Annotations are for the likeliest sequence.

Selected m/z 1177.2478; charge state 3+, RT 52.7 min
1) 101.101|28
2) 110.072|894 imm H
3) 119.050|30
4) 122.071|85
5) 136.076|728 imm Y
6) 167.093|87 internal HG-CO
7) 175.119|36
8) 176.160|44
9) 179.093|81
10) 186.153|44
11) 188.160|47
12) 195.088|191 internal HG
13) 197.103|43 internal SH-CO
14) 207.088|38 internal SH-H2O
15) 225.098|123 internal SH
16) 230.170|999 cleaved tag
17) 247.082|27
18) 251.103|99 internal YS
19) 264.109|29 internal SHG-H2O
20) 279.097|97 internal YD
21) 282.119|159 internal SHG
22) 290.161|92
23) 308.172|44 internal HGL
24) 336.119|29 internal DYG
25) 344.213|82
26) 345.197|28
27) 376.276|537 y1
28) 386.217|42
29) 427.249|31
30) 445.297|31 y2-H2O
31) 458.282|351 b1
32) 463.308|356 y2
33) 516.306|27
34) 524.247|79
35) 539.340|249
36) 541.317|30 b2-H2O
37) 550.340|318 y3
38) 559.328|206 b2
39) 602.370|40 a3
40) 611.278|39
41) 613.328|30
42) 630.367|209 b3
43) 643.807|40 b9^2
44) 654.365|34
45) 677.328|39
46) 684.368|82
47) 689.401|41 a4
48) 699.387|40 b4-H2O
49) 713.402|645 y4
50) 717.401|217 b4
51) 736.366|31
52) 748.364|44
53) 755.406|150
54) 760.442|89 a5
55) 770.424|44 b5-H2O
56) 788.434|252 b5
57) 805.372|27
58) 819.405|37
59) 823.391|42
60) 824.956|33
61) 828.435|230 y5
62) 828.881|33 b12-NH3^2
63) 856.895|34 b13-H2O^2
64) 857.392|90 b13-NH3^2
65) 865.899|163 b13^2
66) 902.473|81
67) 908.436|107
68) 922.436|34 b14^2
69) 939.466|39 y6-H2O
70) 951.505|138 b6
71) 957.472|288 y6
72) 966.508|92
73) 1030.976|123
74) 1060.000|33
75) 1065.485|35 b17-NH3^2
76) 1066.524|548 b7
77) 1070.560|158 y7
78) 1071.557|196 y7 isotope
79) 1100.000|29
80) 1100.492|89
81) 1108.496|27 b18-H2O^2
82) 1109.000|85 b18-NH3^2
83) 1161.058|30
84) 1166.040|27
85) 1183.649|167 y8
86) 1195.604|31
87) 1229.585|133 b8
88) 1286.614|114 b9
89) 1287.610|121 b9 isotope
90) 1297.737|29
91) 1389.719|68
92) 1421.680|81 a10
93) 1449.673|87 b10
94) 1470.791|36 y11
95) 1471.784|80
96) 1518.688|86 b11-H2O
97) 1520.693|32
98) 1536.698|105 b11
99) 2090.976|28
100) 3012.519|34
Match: [TMT6plex]-K[Succinyl]TASAYDYGYSHGLTDSSLLLEDYSSK[TMT6plex] 0.90
Mods: a TMT 6/10/11-plex tag on the N-terminus, succinylation on K1 and a TMT 6/10/11-plex tag on K27
Error: +0.7 ppm
Matched intensity: 80%
Bond coverage: 22 of 26
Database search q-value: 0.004
From protein: Myomesin-1 (Myom1, Q62234)
Measured neutral mass: 3528.722 Da

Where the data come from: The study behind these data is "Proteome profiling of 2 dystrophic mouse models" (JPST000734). The sample was sourced from Mus musculus. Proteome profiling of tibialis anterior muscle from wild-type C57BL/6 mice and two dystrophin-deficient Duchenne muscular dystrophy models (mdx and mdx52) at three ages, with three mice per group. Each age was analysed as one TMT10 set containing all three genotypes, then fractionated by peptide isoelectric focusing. Sample details: strain: C57BL/6 background; material: tibialis anterior muscle; health: mixed: healthy and Duchenne muscular dystrophy models; time: 80 weeks of age; multiplexed genotypes: wild type, mdx, mdx52 (3 mice each); fraction: IEF fraction 18. Protein cleavage by trypsin. The instrument was Q Exactive, and the fragmentation method was HCD.